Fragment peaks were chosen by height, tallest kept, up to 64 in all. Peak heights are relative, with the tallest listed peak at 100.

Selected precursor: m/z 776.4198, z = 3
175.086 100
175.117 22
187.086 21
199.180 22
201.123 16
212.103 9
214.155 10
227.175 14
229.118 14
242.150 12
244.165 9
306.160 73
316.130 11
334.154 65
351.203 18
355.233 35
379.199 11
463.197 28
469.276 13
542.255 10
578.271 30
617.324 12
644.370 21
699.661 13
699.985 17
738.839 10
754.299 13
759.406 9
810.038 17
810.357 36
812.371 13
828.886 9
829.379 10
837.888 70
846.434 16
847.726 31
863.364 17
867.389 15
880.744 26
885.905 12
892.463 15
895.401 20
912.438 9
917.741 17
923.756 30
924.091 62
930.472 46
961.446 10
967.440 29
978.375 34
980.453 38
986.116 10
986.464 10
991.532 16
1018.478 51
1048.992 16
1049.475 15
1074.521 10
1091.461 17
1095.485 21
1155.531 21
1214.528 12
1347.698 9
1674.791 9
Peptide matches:
1. LLQLPNMAVENIVSAHQPQPK (90%)
PTMs: none
Chemical formula: C103H171N29O30S
Calculated monoisotopic mass: 2326.2467 Da
Error: -3.9 ppm
Bonds covered: 9 of 20
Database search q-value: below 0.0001
Residues the ladder does not order: P5-M7, A8-V9, E10-I12, S14-Q17, P18-Q19, P20-K21
Identified fragments:
175.086 100 ?
175.117 22 ?
187.086 21 ?
199.180 22 a2
201.123 16 ?
212.103 9 ?
214.155 10 ?
227.175 14 b2
229.118 14 ?
242.150 12 ?
244.165 9 y2
306.160 73 ?
316.130 11 ?
334.154 65 ?
351.203 18 ?
355.233 35 b3
379.199 11 ?
463.197 28 ?
469.276 13 y4
542.255 10 ?
578.271 30 ?
617.324 12 ?
644.370 21 ?
699.661 13 ?
699.985 17 ?
738.839 10 ?
754.299 13 ?
759.406 9 y14^2
810.038 17 ?
810.357 36 ?
812.371 13 ?
828.886 9 ?
829.379 10 ?
837.888 70 ?
846.434 16 ?
847.726 31 ?
863.364 17 ?
867.389 15 ?
880.744 26 ?
885.905 12 ?
892.463 15 y8
895.401 20 ?
912.438 9 ?
917.741 17 ?
923.756 30 ?
924.091 62 ?
930.472 46 y17^2
961.446 10 ?
967.440 29 ?
978.375 34 ?
980.453 38 ?
986.116 10 ?
986.464 10 ?
991.532 16 y9
1018.478 51 ?
1048.992 16 ?
1049.475 15 ?
1074.521 10 ?
1091.461 17 ?
1095.485 21 ?
1155.531 21 ?
1214.528 12 ?
1347.698 9 y12
1674.791 9 ?
Looks chimeric with: FWEVISDEHGIDPTGTYHGDSDLQLDR [z=4] - b2 334.154, b3 463.197, y5 644.370, y7 846.434, y9 1018.478, y10 1155.531

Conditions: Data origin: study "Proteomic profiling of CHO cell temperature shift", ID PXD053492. The sample comes from Cricetulus griseus. The sample: strain: CHO-K1 (monoclonal antibody producing); material: cells; medium: SFM-II; treatment: temperature shift to 31 °C. Digestion was done with trypsin. MS instrument: Orbitrap Eclipse | fragmentation: HCD.